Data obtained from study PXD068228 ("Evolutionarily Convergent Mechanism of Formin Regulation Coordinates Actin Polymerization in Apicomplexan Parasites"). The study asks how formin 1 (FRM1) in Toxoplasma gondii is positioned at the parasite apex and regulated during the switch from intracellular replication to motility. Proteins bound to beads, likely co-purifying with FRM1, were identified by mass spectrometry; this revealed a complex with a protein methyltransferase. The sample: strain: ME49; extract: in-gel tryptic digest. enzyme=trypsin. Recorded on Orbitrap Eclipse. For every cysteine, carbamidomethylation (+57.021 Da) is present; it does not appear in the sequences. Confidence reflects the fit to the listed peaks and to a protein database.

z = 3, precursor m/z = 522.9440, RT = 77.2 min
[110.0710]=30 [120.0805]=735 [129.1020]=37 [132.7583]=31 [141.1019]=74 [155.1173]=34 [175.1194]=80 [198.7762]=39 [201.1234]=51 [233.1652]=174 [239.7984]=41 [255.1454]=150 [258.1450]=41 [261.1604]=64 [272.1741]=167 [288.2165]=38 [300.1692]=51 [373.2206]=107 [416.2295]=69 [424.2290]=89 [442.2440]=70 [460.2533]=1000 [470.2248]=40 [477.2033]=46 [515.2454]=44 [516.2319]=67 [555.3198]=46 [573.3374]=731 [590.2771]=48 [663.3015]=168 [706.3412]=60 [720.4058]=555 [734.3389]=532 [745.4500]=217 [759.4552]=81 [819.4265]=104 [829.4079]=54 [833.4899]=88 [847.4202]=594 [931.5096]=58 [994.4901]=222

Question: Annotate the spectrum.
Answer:
y(1) +R 175.1194
y(2) +P 272.1741
y(3) +T 373.2206
y(4) +S 460.2533
y(5) +L 573.3374
y(6) +F 720.4058
y(7) +L 833.4899
b(2) +KE 258.1450
b(4) +EE 516.2319
b(5) +F 663.3015
b(6) +A 734.3389
b(7) +L 847.4202
b(8) +F 994.4901
y(2)-NH3 255.1454
y(4)-H2O 442.2440
b(7)-H2O 829.4079
a(6) 706.3412
a(7) 819.4265
int. LS 201.1234
int. LF-CO 233.1652
int. LF 261.1604
int. EEFA 477.2033
Imm-F 120.0805

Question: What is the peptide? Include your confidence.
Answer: KEEEFALFLSTPR
Chance of being right: 99%
Lower-ranked matches: none

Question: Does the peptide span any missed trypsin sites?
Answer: 1: after K1.

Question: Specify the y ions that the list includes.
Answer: y1, y2, y3, y4, y5, y6 and y7.

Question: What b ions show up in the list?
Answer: b2, b4, b5, b6, b7 and b8.